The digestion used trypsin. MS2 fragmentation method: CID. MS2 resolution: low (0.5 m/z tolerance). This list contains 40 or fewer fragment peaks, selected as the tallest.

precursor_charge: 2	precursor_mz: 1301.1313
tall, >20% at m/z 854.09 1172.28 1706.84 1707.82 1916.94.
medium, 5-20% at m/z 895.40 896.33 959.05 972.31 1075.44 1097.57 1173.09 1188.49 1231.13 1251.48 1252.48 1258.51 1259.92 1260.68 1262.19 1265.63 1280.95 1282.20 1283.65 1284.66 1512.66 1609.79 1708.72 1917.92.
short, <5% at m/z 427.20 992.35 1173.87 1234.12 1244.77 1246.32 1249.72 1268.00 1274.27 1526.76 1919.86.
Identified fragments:
* 1075.44 = y9
* 1188.49 = y10 +L
* 1512.66 = y13 +PVQ
* 1609.79 = y14 +P
* 1706.84 = y15 +P
* 854.09 = y15^2
* 1916.94 = y17 +PL
* 959.05 = y17^2
* 1172.28 = y21^2
* 895.40 = b8
* 992.35 = b9 +P
* 1526.76 = b14
* 896.33 = b8 M+1
* 1707.82 = y15 M+1
* 1917.92 = y17 M+1
Hits: {"EEPEAEPLPPPVQLGEVDEEELR": "90%"}
Monoisotopic mass: 2600.2494 Da; Mass error: -0.5 ppm; Bond coverage: 7 of 22; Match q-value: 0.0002; Order not shown by the fragments: P3-E6, P7-L8, P11-Q13, G15-R23